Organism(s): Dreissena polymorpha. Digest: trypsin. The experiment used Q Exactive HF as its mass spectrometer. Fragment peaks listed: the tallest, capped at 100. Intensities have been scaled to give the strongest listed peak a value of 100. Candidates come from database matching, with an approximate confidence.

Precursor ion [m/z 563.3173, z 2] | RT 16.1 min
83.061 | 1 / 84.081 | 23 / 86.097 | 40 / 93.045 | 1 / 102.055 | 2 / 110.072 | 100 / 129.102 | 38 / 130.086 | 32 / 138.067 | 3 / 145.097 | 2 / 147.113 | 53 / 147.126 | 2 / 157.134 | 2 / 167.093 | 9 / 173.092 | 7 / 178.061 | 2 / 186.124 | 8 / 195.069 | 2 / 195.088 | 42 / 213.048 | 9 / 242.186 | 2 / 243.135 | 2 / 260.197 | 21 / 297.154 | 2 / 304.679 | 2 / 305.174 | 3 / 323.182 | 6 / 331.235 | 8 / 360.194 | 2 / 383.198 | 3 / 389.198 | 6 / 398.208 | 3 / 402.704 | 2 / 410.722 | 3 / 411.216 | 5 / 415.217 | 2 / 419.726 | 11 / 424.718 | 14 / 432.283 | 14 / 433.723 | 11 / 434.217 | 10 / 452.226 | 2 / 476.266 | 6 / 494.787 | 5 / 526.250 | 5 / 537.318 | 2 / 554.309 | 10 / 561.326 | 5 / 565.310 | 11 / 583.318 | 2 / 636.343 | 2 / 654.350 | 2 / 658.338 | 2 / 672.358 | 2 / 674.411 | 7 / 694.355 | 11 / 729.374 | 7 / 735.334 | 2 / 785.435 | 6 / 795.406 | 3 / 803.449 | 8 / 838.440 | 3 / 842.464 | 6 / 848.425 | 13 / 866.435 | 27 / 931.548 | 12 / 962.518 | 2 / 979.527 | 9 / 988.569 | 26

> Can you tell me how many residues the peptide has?
Number of residues: 10.

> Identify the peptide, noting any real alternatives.
1) HGKEIETAIK	very high, 99%

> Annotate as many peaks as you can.
84.081,Imm-K-NH3
86.097,Imm-L/I
102.055,Imm-E
110.072,Imm-H
129.102,y1-H2O
130.086,y1-NH3
145.097,internal TA-CO
147.113,y1
167.093,a2
173.092,internal TA
186.124,internal GK
195.088,b2
242.186,y2-H2O
243.135,internal EI
260.197,y2
305.174,b3-H2O
323.182,b3
331.235,y3
389.198,b7-H2O^2
398.208,b7^2
415.217,internal IETA
424.718,b8-H2O^2
432.283,y4
433.723,b8^2
434.217,b4-H2O
452.226,b4
494.787,y9^2
537.318,a5
554.309,precursor-H2O^2
561.326,y5
565.310,b5
674.411,y6
694.355,b6
785.435,y7-H2O
795.406,b7
803.449,y7
838.440,a8
848.425,b8-H2O
866.435,b8
931.548,y8
979.527,b9
988.569,y9